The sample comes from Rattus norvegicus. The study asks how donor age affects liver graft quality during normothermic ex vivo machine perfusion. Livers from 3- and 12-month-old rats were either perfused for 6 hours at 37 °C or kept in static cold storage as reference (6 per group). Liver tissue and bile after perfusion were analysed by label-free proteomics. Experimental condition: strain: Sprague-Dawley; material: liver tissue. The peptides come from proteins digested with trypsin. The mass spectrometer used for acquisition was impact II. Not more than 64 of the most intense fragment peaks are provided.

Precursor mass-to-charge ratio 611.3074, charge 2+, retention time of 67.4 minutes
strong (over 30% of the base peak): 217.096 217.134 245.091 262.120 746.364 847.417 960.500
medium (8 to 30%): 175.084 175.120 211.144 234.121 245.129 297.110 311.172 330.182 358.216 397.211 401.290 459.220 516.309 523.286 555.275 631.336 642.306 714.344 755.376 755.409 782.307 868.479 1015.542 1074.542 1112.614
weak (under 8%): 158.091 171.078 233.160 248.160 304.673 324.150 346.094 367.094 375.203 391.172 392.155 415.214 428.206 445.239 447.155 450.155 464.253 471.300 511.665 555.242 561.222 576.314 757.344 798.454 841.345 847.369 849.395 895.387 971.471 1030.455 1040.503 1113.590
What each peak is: y7 at 847.42, y6 at 746.36, b2 at 262.12, y8 at 960.50, b2-NH3 at 245.09, y5 at 631.34, y3 at 401.29, y1 at 175.12, y9 at 1074.54, y4 at 516.31, b4-NH3 at 459.22, a2 at 234.12, b3 at 375.20, b9-NH3 at 1030.46, y1-NH3 at 158.09, y7-H2O^2 at 415.21
Peptide call: FNLTDDDLLR (99%)
Modified residues: none | Precursor error: -2.8 ppm | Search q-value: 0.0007 | Taxon: Rattus norvegicus | Specificity: one end was not made by the enzyme | Residues whose order the peaks leave open: none